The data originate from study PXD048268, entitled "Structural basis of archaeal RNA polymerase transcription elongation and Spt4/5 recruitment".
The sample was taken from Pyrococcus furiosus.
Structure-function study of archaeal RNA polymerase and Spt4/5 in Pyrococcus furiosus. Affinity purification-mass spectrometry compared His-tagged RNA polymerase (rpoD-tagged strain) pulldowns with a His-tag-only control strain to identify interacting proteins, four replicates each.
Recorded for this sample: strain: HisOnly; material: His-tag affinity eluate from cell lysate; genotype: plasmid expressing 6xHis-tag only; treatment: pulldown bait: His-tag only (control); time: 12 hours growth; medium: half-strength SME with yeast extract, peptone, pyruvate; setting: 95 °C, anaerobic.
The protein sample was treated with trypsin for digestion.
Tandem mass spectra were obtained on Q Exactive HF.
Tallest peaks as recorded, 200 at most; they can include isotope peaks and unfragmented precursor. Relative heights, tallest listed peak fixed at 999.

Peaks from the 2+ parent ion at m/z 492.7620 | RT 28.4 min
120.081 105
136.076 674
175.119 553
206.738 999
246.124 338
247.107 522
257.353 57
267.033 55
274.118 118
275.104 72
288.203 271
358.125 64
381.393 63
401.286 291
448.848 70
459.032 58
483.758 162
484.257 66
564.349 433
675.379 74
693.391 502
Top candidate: QYEYIIR - high, 99%
Chemical formula: C46H69N11O13; Theoretical neutral mass: 983.5076 Da; Precursor mass error: +1.8 ppm; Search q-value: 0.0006; Protein match: Rubrerythrin (PFDSM3638_06005, A0A5C0XQ89); Measured neutral mass: 983.509 Da; Order not shown by the fragments: Q1-Y2
Fragment annotation: 136.076 = immonium Y | 175.119 = y1 | 274.118 = b2-H2O | 275.104 = b2-NH3 | 288.203 = y2 | 401.286 = y3 | 483.758 = prec-H2O²⁺ | 484.257 = prec-H2O²⁺ iso1 | 564.349 = y4 | 675.379 = y5-H2O | 693.391 = y5